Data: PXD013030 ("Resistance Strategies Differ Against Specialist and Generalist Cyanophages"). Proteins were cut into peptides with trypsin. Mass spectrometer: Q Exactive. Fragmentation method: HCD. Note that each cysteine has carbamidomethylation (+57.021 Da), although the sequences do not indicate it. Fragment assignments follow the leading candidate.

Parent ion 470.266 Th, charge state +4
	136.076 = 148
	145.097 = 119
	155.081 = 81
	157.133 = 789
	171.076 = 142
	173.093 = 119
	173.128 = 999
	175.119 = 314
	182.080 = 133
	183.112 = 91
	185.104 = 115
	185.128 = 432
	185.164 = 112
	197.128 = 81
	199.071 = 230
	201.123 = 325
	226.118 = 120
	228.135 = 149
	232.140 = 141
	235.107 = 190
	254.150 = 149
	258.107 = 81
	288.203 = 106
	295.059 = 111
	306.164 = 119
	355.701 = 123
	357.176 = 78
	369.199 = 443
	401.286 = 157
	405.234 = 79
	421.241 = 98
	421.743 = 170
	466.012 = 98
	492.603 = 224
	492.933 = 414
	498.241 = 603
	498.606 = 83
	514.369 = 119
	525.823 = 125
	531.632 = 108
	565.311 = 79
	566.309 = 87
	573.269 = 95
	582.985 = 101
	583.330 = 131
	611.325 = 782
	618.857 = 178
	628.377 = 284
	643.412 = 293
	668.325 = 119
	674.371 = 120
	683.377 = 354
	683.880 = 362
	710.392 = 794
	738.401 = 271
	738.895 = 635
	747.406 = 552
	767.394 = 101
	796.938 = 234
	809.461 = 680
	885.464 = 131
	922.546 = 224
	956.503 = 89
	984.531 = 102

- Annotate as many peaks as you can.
  175.119,y1
232.140,y2
369.199,y3
185.104,y3²⁺
498.241,y4
611.325,y5
306.164,y5²⁺
710.392,y6
355.701,y6²⁺
809.461,y7
405.234,y7²⁺
922.546,y8
525.823,y9²⁺
618.857,y11²⁺
683.377,y12²⁺
747.406,y13²⁺
498.606,y13³⁺
796.938,y14²⁺
531.632,y14³⁺
565.311,y15³⁺
185.128,b2
956.503,b9
674.371,y12-H2O²⁺
738.401,y13-H2O²⁺
738.895,y13-NH3²⁺
157.133,a2
466.012,prec-NH3⁴⁺
145.097,AT-CO internal
155.081,AT-H2O internal
173.093,AT internal
173.128,TV-CO internal
183.112,TV-H2O internal
201.123,TV internal
228.135,VQ internal
258.107,QE internal
357.176,VQE internal
683.880,y12²⁺ M+1

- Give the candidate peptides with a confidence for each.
  LATVQEADKIVVLEHGR (99%)

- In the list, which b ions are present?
  b2 and b9.

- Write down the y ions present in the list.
  y1, y2, y3, y4, y5, y6, y7, y8, y9, y11, y12, y13, y14 and y15.

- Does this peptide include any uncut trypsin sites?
  1 skipped, after K9.

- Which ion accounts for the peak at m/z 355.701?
  That peak, m/z 355.701, is y6²⁺: the last 6 residues (VLEHGR), charge 2+.